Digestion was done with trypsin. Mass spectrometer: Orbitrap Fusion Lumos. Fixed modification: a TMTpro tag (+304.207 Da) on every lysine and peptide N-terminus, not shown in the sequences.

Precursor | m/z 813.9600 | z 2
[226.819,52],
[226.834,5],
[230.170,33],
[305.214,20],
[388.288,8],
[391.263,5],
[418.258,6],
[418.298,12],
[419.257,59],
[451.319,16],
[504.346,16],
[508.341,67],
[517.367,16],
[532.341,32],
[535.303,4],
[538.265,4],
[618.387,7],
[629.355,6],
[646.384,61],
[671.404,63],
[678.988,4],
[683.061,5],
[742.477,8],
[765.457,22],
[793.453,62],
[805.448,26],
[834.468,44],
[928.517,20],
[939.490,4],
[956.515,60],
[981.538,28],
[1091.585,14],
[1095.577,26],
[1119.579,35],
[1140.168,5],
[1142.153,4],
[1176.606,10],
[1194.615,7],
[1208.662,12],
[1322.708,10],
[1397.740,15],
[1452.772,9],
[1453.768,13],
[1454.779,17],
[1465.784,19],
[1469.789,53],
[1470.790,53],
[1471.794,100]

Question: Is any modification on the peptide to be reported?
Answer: None to report.

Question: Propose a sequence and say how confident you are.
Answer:
#1 NLNFYYGK (0.99)

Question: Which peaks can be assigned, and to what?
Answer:
451.319 → y1
508.341 → y2
671.404 → y3
834.468 → y4
981.538 → y5
1095.577 → y6
1208.662 → y7
419.257 → b1
532.341 → b2
646.384 → b3
793.453 → b4
956.515 → b5
1119.579 → b6
1176.606 → b7
629.355 → b3-17
939.490 → b5-17
391.263 → a1
504.346 → a2
618.387 → a3
765.457 → a4
928.517 → a5
1091.585 → a6
805.448 → precursor-17^2
538.265 → LNFY internal
305.214 → intact tag

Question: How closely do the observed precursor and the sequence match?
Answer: We calculate m/z 813.9604, so the error is -0.5 ppm.

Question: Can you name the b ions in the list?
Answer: b1, b2, b3, b4, b5, b6 and b7.

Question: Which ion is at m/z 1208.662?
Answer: The signal at m/z 1208.662 is annotated y7: the last 7 residues (LNFYYGK), charge 1+.

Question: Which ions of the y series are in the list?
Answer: y1, y2, y3, y4, y5, y6 and y7.